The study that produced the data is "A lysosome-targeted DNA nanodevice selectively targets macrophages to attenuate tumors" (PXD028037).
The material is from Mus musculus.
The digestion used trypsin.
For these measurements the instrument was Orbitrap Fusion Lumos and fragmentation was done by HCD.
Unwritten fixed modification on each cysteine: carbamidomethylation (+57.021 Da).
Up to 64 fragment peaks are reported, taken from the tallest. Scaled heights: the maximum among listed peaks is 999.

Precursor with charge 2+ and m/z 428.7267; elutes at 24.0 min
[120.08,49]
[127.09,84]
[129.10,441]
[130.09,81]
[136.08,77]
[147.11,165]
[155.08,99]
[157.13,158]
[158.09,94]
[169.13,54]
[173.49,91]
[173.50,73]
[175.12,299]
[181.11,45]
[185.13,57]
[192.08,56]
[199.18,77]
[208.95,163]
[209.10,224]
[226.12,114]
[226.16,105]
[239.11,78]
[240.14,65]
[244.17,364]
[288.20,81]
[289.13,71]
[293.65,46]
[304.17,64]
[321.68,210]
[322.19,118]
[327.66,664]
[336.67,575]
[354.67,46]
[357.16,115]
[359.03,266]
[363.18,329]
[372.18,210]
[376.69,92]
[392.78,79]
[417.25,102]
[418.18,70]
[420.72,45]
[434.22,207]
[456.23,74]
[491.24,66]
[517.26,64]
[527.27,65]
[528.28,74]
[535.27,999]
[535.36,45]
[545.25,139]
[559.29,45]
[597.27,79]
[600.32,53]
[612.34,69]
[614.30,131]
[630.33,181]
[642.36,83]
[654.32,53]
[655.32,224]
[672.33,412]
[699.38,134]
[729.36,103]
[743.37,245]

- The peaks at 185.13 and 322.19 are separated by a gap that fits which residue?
  Subtraction gives 137.06, which matches the residue mass of histidine (H) (137.06).

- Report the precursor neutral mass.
  855.439 Da [(m/z − 1.00728) × 2].

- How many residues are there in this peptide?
  7 residues long.

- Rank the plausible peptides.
  1) IAHTQMR [almost certain]

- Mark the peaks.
  y1 = 175.12 | y3 = 434.22 | y4 = 535.27 | y5 = 672.33 | y5(2+) = 336.67 | y6 = 743.37 | y6(2+) = 372.18 | b2 = 185.13 | b3 = 322.19 | y1-NH3 = 158.09 | y2-NH3 = 289.13 | y4-H2O = 517.26 | y5-H2O = 654.32 | y5-H2O(2+) = 327.66 | y6-H2O(2+) = 363.18 | a2 = 157.13 | internal-AH-CO = 181.11 | internal-AH = 209.10 | internal-HT = 239.11

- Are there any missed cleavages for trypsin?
  Zero missed sites.

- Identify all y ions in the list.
  y1, y3, y4, y5 and y6.